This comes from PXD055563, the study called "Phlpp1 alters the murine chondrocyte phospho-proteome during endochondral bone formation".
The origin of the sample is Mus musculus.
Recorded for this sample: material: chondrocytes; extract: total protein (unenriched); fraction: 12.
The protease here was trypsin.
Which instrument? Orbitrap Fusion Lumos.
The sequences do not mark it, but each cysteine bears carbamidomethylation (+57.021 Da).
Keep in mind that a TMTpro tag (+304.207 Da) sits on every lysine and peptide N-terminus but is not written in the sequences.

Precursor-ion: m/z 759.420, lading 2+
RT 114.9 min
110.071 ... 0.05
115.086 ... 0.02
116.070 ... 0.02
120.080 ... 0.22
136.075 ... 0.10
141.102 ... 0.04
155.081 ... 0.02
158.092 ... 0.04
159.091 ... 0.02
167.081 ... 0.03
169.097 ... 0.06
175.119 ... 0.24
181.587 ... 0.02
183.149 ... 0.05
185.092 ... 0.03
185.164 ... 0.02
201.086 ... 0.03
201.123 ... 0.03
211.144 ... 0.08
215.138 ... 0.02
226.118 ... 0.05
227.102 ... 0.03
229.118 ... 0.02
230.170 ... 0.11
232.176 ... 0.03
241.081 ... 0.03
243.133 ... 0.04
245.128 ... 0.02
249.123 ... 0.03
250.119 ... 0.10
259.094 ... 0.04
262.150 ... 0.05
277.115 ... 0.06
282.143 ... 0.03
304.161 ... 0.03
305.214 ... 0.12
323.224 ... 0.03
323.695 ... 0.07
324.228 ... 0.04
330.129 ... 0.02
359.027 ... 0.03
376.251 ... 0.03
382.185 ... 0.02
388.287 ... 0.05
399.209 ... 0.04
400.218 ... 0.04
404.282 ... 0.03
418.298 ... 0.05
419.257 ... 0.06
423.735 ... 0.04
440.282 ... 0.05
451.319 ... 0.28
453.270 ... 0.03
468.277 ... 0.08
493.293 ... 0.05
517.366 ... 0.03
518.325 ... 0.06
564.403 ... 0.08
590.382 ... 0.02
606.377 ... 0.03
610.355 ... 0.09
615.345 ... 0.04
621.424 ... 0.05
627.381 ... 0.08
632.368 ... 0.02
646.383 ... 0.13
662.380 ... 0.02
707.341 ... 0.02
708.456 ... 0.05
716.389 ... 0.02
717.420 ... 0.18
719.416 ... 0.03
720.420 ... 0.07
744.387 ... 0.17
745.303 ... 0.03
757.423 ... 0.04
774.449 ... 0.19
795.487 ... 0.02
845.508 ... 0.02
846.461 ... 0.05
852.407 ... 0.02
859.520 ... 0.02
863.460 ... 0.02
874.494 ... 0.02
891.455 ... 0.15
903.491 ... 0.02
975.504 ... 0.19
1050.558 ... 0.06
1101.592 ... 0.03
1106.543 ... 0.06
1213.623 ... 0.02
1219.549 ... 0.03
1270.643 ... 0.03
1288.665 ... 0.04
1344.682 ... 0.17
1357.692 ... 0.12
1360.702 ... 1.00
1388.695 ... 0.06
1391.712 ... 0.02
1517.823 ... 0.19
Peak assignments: 175.119 is y1, 304.161 is y2, 627.381 is y5, 774.449 is y6, 903.491 is y7, 1050.558 is y8, 468.277 is b1, 615.345 is b2, 744.387 is b3, 891.455 is b4, 1101.592 is b6, 158.092 is y1-NH3, 400.218 is y3-NH3, 610.355 is y5-NH3, 757.423 is y6-NH3, 440.282 is a1, 716.389 is a3, 863.460 is a4, 1517.823 is prec, 324.228 is int(PLL), 453.270 is int(PLLE), 120.080 is imm F, 136.075 is imm Y, 305.214 is cleaved tag
Hits:
- YFEFPLLER [0.99]
Modifications: only the fixed ones | Molecular formula: C68[13C]7H109N13[15N]2O18 | Calculated monoisotopic mass: 1516.8251 Da | Bonds covered: 7 of 8 | Species: Mus musculus